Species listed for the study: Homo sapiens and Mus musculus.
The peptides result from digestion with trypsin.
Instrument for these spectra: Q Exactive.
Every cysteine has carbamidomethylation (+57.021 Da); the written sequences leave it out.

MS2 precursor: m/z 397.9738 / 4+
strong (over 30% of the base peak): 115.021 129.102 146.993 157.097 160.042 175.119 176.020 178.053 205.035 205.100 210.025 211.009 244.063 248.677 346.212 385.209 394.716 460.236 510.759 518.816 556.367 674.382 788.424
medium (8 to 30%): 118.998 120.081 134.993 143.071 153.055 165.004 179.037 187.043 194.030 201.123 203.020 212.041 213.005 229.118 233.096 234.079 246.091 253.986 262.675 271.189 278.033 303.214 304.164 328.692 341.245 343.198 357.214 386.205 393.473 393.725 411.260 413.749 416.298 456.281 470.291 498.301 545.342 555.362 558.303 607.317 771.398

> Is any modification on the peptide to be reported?
No modification to report.

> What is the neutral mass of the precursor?
(m/z − 1.00728) × 4 = 1587.866 Da.

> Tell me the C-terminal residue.
Arginine, written R.

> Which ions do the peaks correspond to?
y1 +R 175.119
y2 +K 303.214
y3 +L 416.298
y4 +E 545.342
y5 +E 674.382
y6 +N 788.424
y6++ 394.716
y7++ +M 460.236
y8++ +T 510.759
b3 +VKD 343.198
b4 +L 456.281
y5-H2O++ 328.692
y6-NH3 771.398
y6-NH3++ 386.205
y9-H2O++ 558.303
p-H2O++++ 393.473
internal KDL 357.214
p-H2O++++ isotope 393.725

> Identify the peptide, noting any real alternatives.
  VKDLLTMNEELKR (confident)